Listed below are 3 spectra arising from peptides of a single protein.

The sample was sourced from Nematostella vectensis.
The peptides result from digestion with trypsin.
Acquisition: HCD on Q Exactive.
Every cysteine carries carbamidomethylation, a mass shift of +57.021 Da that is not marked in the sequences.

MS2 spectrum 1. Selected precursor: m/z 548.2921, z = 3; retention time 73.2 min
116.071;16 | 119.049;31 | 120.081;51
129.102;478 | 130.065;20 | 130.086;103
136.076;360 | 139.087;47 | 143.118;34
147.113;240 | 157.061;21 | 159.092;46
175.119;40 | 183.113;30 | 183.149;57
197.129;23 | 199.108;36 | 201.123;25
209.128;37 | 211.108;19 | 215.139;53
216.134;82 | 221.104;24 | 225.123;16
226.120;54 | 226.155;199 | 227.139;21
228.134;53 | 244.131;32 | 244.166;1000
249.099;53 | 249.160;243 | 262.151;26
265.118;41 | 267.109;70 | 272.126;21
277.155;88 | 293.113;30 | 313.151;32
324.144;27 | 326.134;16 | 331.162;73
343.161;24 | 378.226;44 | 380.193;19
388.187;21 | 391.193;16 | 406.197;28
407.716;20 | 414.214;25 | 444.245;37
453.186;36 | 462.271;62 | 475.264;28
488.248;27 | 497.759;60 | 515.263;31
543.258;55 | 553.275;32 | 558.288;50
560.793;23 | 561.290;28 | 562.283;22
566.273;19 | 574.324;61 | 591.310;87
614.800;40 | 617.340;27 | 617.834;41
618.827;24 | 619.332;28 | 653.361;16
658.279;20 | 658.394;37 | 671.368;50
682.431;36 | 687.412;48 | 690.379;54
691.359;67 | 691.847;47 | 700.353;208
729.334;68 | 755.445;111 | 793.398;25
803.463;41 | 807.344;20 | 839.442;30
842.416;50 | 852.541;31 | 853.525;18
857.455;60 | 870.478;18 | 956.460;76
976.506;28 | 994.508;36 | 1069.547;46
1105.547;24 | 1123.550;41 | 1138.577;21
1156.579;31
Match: YLEHWLNLSKDPK [secure, 99%]
Marked peaks:
147.11 → y1 +K
244.17 → y2 +P
574.32 → y5 +SKD
619.33 → y10++
277.16 → b2 +YL
406.20 → b3 +E
543.26 → b4 +H
729.33 → b5 +W
842.42 → b6 +L
956.46 → b7 +N
1069.55 → b8 +L
1156.58 → b9 +S
700.35 → b11++ +KD
129.10 → y1-H2O
130.09 → y1-NH3
226.16 → y2-H2O
227.14 → y2-NH3
388.19 → b3-H2O
1138.58 → b9-H2O
691.85 → b11-NH3++
249.16 → a2
515.26 → a4
183.11 → internal-LS-H2O
201.12 → internal-LS
216.13 → internal-SK
228.13 → internal-LN
244.13 → internal-KD
249.10 → internal-EH-H2O
267.11 → internal-EH
313.15 → internal-SKD-H2O
324.14 → internal-HW
331.16 → internal-SKD
380.19 → internal-LEH
414.21 → internal-WLN
444.25 → internal-LSKD
453.19 → internal-EHW
566.27 → internal-LEHW
136.08 → immonium Y
159.09 → immonium W

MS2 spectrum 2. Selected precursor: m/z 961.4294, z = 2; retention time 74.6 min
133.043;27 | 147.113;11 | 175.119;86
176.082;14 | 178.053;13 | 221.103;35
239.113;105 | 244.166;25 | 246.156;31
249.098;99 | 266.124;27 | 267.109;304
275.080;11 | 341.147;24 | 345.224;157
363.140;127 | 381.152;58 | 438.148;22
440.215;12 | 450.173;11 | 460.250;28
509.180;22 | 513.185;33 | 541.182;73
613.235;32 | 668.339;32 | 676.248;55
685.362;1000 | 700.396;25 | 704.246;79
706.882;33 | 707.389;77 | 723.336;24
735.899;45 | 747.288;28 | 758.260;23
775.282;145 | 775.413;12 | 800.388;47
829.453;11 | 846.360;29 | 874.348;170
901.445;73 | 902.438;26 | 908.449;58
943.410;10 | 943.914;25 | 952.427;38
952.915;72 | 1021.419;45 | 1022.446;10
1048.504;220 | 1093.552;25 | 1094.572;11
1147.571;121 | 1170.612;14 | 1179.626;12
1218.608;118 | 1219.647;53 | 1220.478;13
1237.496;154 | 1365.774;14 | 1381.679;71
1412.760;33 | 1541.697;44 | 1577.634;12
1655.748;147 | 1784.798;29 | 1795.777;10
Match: HENCYAVFTDPQDVAR [secure, 99%]
Marked peaks:
175.12 → y1 +R
246.16 → y2 +A
345.22 → y3 +V
460.25 → y4 +D
685.36 → y6 +PQ
800.39 → y7 +D
901.45 → y8 +T
1048.50 → y9 +F
1147.57 → y10 +V
1218.61 → y11 +A
1381.68 → y12 +Y
1541.70 → y13 +C
1655.75 → y14 +N
1784.80 → y15 +E
267.11 → b2 +HE
381.15 → b3 +N
541.18 → b4 +C
704.25 → b5 +Y
775.28 → b6 +A
874.35 → b7 +V
1021.42 → b8 +F
1237.50 → b10 +TD
1577.63 → b13 +PQD
668.34 → y6-NH3
249.10 → b2-H2O
363.14 → b3-H2O
758.26 → b6-NH3
1220.48 → b10-NH3
239.11 → a2
513.19 → a4
676.25 → a5
747.29 → a6
846.36 → a7
952.43 → parent-H2O++
952.92 → parent-NH3++
275.08 → internal-NC
341.15 → internal-DPQ
440.22 → internal-PQDV
509.18 → internal-NCYA
133.04 → immonium C(cam)

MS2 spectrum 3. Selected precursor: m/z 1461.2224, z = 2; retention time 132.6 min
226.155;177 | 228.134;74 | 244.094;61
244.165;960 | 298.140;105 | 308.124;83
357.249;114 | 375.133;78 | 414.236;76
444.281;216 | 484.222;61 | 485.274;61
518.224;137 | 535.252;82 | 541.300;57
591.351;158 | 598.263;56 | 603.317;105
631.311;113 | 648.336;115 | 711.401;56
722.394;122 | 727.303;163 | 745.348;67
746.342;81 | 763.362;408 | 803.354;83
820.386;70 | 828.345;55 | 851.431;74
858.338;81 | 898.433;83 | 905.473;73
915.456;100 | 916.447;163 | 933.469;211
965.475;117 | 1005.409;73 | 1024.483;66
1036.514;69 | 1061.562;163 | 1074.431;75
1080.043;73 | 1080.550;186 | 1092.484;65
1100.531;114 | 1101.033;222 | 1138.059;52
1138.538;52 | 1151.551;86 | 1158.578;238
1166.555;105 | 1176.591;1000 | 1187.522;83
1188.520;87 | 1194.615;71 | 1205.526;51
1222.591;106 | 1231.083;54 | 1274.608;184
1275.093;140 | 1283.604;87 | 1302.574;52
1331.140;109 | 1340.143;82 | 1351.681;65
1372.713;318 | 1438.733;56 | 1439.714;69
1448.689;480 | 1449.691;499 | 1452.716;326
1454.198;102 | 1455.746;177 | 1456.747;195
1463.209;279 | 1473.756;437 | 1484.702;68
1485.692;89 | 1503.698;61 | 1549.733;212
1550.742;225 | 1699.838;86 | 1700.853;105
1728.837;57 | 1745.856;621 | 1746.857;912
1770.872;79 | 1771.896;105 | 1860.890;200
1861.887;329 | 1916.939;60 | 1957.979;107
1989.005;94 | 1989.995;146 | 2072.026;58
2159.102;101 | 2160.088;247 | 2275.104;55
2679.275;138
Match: YGSLNLDGLKDPVTPEAWNEMFSIPK [secure, 99%]
Marked peaks:
244.17 → y2 +PK
357.25 → y3 +I
444.28 → y4 +S
591.35 → y5 +F
722.39 → y6 +M
851.43 → y7 +E
965.48 → y8 +N
1151.55 → y9 +W
1222.59 → y10 +A
1448.69 → y12 +PE
1549.73 → y13 +T
1745.86 → y15 +PV
1860.89 → y16 +D
2159.10 → y19 +GLK
1080.04 → y19++
308.12 → b3 +YGS
535.25 → b5 +LN
648.34 → b6 +L
763.36 → b7 +D
820.39 → b8 +G
933.47 → b9 +L
1061.56 → b10 +K
1176.59 → b11 +D
1372.71 → b13 +PV
1473.76 → b14 +T
1699.84 → b16 +PE
1100.53 → b20++
226.16 → y2-H2O
1728.84 → y15-NH3
518.22 → b5-NH3
631.31 → b6-NH3
745.35 → b7-H2O
746.34 → b7-NH3
803.35 → b8-NH3
915.46 → b9-H2O
916.45 → b9-NH3
1158.58 → b11-H2O
1455.75 → b14-H2O
1231.08 → b22-NH3++
1331.14 → b24-NH3++
905.47 → a9
1452.72 → parent-NH3++
228.13 → internal-LN
244.09 → internal-NE
298.14 → internal-PEA
375.13 → internal-NEM
414.24 → internal-DGLK
484.22 → internal-PEAW
598.26 → internal-PEAWN
727.30 → internal-PEAWNE
1080.55 → y19++ 13C
1101.03 → b20++ 13C
1449.69 → y12 13C
1456.75 → b14-H2O 13C
1550.74 → y13 13C
1700.85 → b16 13C
1746.86 → y15 13C
1861.89 → y16 13C
2160.09 → y19 13C

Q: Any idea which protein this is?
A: phosphoenolpyruvate carboxykinase (GTP) (NEMVEDRAFT_v1g166166, A7S416).

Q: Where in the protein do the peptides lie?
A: HENCYAVFTDPQDVAR (63-78), YLEHWLNLSKDPK (485-497), YGSLNLDGLKDPVTPEAWNEMFSIPK (553-578).

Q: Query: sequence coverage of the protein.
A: 55 of its 619 residues (9%).